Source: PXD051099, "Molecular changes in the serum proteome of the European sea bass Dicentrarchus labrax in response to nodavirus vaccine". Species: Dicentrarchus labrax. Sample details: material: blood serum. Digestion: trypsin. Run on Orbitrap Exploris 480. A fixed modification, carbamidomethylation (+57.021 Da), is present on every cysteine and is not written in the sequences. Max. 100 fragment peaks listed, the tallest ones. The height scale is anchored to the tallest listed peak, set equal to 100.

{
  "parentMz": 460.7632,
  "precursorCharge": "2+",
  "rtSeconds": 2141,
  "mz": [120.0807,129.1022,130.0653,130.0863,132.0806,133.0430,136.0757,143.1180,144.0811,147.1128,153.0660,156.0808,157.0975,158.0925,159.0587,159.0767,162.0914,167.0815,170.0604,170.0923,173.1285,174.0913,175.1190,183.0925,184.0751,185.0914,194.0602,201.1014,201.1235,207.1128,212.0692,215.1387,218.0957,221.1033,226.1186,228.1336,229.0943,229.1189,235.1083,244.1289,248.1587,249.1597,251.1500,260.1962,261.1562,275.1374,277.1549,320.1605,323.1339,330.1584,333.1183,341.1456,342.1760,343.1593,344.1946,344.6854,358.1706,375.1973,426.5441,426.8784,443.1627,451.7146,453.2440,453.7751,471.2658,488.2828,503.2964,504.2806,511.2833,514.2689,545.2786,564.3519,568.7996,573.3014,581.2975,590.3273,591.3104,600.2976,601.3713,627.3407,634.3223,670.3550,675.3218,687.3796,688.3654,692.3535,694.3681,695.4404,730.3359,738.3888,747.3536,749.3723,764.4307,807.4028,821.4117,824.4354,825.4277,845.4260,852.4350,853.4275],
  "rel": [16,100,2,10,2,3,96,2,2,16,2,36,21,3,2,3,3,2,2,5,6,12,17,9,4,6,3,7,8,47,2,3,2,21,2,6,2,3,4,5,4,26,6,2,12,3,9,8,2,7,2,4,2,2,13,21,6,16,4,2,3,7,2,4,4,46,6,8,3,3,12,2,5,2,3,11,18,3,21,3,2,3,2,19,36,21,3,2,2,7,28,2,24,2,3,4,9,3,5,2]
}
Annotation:
147.11 → y1+ +K
261.16 → y2+ +N
375.20 → y3+ +N
488.28 → y4+ +L
601.37 → y5+ +I
764.43 → y6+ +Y
157.10 → b2+ +GV
320.16 → b3+ +Y
130.09 → y1-NH3+
244.13 → y2-NH3+
358.17 → y3-NH3+
129.10 → a2+
342.18 → internal-LNN
504.28 → internal-YILN
136.08 → Y immonium
Hits: {"GVYILNNK": 0.99}
Mods: none
Calculated mass: 919.5127 Da
Precursor mass error: -0.9 ppm
Bonds covered: 6 of 7
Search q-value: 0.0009
From protein: Complement C3 (LOC127354389, A0A8C4HN87)
Species: Dicentrarchus labrax
Residues whose order the peaks leave open: G1-V2